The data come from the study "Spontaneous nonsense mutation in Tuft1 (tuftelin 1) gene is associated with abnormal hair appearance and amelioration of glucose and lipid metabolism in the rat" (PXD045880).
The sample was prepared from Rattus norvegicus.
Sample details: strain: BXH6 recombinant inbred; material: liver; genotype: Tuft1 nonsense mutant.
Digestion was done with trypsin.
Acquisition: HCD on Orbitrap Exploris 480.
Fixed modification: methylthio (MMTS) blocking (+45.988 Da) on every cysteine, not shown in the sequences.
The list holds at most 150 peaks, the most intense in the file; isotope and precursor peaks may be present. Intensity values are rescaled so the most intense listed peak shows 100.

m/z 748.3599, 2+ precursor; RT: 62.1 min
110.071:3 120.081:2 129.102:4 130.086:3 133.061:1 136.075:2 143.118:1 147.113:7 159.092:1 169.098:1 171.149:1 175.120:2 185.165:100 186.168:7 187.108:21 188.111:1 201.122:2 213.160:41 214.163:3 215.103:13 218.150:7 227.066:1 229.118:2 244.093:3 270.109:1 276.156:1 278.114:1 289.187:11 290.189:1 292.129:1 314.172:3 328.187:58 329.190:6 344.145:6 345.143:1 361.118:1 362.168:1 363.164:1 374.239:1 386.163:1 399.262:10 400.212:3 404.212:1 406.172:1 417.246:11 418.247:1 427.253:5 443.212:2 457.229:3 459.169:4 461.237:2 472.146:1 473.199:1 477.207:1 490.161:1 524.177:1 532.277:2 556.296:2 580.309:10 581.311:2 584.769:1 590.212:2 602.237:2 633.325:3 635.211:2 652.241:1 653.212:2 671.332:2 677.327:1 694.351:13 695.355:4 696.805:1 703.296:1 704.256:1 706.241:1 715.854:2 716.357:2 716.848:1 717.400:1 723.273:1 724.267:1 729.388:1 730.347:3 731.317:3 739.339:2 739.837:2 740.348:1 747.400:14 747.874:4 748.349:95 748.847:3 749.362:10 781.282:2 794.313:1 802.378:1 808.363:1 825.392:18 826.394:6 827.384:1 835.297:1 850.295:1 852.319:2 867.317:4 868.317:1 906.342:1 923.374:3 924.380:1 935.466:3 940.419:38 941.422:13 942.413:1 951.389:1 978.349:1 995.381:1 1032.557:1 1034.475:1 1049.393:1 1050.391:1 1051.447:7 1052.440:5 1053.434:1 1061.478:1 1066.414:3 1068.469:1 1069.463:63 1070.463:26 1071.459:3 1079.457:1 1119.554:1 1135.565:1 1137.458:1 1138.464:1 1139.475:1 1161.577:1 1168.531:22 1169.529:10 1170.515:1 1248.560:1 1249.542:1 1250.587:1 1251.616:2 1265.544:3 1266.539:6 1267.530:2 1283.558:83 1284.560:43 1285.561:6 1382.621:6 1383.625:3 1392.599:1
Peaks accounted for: 147.113 y1+ +K, 218.150 y2+ +A, 289.187 y3+ +A, 417.246 y4+ +Q, 580.309 y5+ +Y, 694.351 y6+ +N, 825.392 y7+ +M, 940.419 y8+ +D, 1069.463 y9+ +E, 1168.531 y10+ +V, 584.769 y10++, 1283.558 y11+ +D, 1382.621 y12+ +V, 213.160 b2+ +LV, 328.187 b3+ +D, 427.253 b4+ +V, 556.296 b5+ +E, 129.102 y1-H2O+, 130.086 y1-NH3+, 201.122 y2-NH3+, 677.327 y6-NH3+, 808.363 y7-NH3+, 1051.447 y9-H2O+, 1265.544 y11-H2O+, 1266.539 y11-NH3+, 185.165 a2+, 399.262 a4+, 187.108 internal VD-CO, 215.103 internal VD, 229.118 internal VE, 278.114 internal NY, 292.129 internal YQ, 314.172 internal VDV, 344.145 internal DVE, 361.118 internal DMN, 363.164 internal YQA, 406.172 internal NYQ, 443.212 internal VDVE, 459.169 internal DVED, 477.207 internal NYQA, 490.161 internal EDMN, 524.177 internal DMNY, 136.075 imm(Y), 186.168 a2+ M+1, 188.111 internal VD-CO M+1, 214.163 b2+ M+1, 290.189 y3+ M+1, 329.190 b3+ M+1, 418.247 y4+ M+1, 581.311 y5+ M+1, 695.355 y6+ M+1, 826.394 y7+ M+1, 941.422 y8+ M+1, 1070.463 y9+ M+1, 1071.459 y9+ M+2, 1169.529 y10+ M+1, 1284.560 y11+ M+1, 1285.561 y11+ M+2, 1383.625 y12+ M+1
Best candidate: LVDVEDMNYQAAK - near certain
Molecular formula: C64H102N16O23S | Theoretical neutral mass: 1494.7024 Da | Matched intensity: 74% | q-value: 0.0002 | Neutral mass: 1494.705 Da | Order not shown by the fragments: none